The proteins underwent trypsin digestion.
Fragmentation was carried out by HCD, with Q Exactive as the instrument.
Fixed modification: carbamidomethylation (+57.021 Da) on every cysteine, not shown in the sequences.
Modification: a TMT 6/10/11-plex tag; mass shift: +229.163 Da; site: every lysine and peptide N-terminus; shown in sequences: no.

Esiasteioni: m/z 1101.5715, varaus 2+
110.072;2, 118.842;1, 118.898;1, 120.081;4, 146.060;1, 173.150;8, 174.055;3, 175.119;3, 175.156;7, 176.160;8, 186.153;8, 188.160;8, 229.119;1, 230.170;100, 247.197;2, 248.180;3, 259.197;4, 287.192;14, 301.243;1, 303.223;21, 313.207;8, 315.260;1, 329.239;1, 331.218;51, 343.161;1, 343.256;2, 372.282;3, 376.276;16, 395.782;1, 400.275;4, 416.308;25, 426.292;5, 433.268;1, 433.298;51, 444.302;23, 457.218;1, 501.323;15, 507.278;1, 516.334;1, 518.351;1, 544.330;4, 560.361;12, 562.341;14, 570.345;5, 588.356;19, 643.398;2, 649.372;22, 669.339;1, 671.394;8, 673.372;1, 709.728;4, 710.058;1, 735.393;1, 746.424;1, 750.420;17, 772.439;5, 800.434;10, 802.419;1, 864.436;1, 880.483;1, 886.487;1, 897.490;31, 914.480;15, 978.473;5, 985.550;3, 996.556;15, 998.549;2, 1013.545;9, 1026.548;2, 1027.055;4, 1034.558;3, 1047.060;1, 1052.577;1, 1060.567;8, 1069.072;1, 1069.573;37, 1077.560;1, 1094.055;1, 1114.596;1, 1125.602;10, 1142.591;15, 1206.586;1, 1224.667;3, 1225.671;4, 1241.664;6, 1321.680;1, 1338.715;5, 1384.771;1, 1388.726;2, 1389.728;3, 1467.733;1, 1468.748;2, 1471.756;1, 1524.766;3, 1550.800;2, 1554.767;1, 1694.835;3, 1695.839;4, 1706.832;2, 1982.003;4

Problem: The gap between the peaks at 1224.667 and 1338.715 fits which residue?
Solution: The spacing of 114.048 matches asparagine (N), whose residue mass is 114.043.

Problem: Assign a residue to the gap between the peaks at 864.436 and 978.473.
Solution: Subtraction gives 114.037, which matches the residue mass of asparagine (N) (114.043).

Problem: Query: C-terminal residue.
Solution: K = lysine.

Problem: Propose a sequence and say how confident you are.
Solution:
1. TIGSM[Oxidation]ENVEVFTSEGK (very strong, 99%)

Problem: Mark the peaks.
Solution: 376.276 y1 | 433.298 y2 | 562.341 y3 | 649.372 y4 | 750.420 y5 | 897.490 y6 | 996.556 y7 | 1125.602 y8 | 1224.667 y9 | 1338.715 y10 | 331.218 b1 | 444.302 b2 | 501.323 b3 | 588.356 b4 | 735.393 b5 | 864.436 b6 | 978.473 b7 | 1206.586 b9 | 544.330 y3-18 | 1321.680 y10-17 | 1550.800 y12-64 | 1694.835 y14-64 | 426.292 b2-18 | 570.345 b4-18 | 671.394 b5-64 | 800.434 b6-64 | 914.480 b7-64 | 1013.545 b8-64 | 1142.591 b9-64 | 1241.664 b10-64 | 1388.726 b11-64 | 303.223 a1 | 416.308 a2 | 560.361 a4 | 1069.573 precursor-64^2 | 229.119 int. VE | 343.161 int. ENV | 120.081 immonium F | 230.170 tag ion | 1225.671 y9 M+1 | 1389.728 b11-64 M+1 | 1695.839 y14-64 M+1

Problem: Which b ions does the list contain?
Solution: b1, b2, b3, b4, b5, b6, b7 and b9.